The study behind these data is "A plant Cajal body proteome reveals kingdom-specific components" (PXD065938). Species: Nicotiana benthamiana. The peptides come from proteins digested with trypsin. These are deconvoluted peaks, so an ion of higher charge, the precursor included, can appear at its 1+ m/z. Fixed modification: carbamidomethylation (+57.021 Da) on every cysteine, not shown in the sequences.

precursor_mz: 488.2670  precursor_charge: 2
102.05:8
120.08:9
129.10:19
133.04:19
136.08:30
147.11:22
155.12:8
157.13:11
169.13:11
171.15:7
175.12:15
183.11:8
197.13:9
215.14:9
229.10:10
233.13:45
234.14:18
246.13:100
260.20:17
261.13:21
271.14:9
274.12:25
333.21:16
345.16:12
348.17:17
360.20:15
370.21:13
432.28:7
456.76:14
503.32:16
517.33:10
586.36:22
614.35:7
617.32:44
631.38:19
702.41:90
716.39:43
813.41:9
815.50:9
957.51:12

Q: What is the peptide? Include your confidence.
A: CLAQAVVSK [near certain, 99%]

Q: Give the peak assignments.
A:
| m/z | ion |
|---|---|
| 147.11 | y1 |
| 234.14 | y2 |
| 333.21 | y3 |
| 432.28 | y4 |
| 503.32 | y5 |
| 631.38 | y6 |
| 702.41 | y7 |
| 815.50 | y8 |
| 274.12 | b2 |
| 345.16 | b3 |
| 129.10 | y1-H2O |
| 614.35 | y6-NH3 |
| 133.04 | a1 |
| 246.13 | a2 |
| 271.14 | int AQA |
| 370.21 | int AQAV |

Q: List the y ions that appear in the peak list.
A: y1, y2, y3, y4, y5, y6, y7 and y8.

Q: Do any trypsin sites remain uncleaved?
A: Missed sites: 0.

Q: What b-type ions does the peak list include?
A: b2 and b3.

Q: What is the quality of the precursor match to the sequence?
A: The computed m/z is 488.2682; the error is therefore -2.5 ppm.